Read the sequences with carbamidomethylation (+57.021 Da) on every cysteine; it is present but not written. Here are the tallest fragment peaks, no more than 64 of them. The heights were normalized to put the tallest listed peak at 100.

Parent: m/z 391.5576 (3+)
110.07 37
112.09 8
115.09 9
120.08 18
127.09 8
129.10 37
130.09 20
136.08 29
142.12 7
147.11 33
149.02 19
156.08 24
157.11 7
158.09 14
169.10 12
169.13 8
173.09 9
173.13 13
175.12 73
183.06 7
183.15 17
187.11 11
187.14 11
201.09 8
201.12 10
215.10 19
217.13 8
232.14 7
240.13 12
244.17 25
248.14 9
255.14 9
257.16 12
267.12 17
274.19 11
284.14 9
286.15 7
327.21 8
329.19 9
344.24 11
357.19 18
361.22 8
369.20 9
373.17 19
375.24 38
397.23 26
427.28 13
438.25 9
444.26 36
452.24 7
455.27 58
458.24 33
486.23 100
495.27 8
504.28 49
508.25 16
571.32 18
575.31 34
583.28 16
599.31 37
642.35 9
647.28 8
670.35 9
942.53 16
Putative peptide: RIGQPIM[Oxidation]SVR
Estimated confidence: 99%
Modified residues: oxidation on M7 | Formula: C49H89N17O14S | Precursor error: +1.2 ppm | Order not fixed by the main ion series: R1-I2, P5-I6
Peak labels:
110.07 37 ?
112.09 8 imm. R-NH3
115.09 9 ?
120.08 18 ?
127.09 8 b2-NH3^2
129.10 37 ?
130.09 20 ?
136.08 29 ?
142.12 7 ?
147.11 33 ?
149.02 19 ?
156.08 24 ?
157.11 7 y1-H2O
158.09 14 y1-NH3
169.10 12 ?
169.13 8 ?
173.09 9 ?
173.13 13 ?
175.12 73 y1
183.06 7 ?
183.15 17 ?
187.11 11 ?
187.14 11 ?
201.09 8 ?
201.12 10 ?
215.10 19 ?
217.13 8 ?
232.14 7 ?
240.13 12 ?
244.17 25 ?
248.14 9 ?
255.14 9 ?
257.16 12 y2-NH3
267.12 17 ?
274.19 11 y2
284.14 9 ?
286.15 7 ?
327.21 8 b3
329.19 9 ?
344.24 11 ?
357.19 18 ?
361.22 8 y3
369.20 9 ?
373.17 19 ?
375.24 38 ?
397.23 26 ?
427.28 13 a4
438.25 9 b4-NH3
444.26 36 y4-CH4SO
452.24 7 y8^2
455.27 58 b4
458.24 33 ?
486.23 100 ?
495.27 8 ?
504.28 49 ?
508.25 16 y4
571.32 18 ?
575.31 34 ?
583.28 16 ?
599.31 37 ?
642.35 9 ?
647.28 8 ?
670.35 9 ?
942.53 16 ?

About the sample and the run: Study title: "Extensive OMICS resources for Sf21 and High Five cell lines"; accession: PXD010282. Organisms in this study: Spodoptera frugiperda and Trichoplusia ni. Sample conditions: strain: Sf21; material: cells; extract: tryptic peptides, high pH reversed-phase prefractionated; method: MaxQuant Andromeda peak list, HCD FTMS. enzyme=trypsin. Note that fragments of known charge are reported as if singly charged.